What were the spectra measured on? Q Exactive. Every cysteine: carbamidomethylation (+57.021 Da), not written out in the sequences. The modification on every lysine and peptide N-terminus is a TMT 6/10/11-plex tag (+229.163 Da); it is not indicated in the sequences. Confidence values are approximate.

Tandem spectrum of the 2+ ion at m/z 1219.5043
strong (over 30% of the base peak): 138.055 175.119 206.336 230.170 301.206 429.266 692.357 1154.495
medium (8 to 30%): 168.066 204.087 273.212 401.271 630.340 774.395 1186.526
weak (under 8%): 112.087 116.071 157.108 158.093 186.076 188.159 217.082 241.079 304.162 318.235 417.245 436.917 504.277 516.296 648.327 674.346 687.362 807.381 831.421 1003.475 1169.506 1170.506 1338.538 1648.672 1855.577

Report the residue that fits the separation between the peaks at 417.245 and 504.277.
The spacing of 87.032 matches serine (S), whose residue mass is 87.032.

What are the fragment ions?
y1 +R = 175.119, y2 +E = 304.162, y3 +L = 417.245, y4 +S = 504.277, y6 +TS = 692.357, y7 +D = 807.381, y10 +SEM = 1154.495, b1 +A = 301.206, b2 +Q = 429.266, b3 +S = 516.296, b4 +N = 630.340, b5 +G = 687.362, b6 +S = 774.395, b7 +G = 831.421, y1-H2O = 157.108, y1-NH3 = 158.093, y6-H2O = 674.346, y12-H3PO4 = 1338.538, b11-H3PO4 = 1186.526, b15-H3PO4 = 1648.672, a1 = 273.212, a2 = 401.271, parent-H3PO4++ = 1170.506, SE internal = 217.082, imm R-NH3 = 112.087, whole tag = 230.170

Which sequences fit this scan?
AQSNGSGNGS(ph)DSEMDTSSLER
Confidence in the match: 98%

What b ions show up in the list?
b1, b2, b3, b4, b5, b6 and b7.

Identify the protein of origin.
Rho GTPase-activating protein 35 (ARHGAP35, Q9NRY4), residues 1125 to 1145.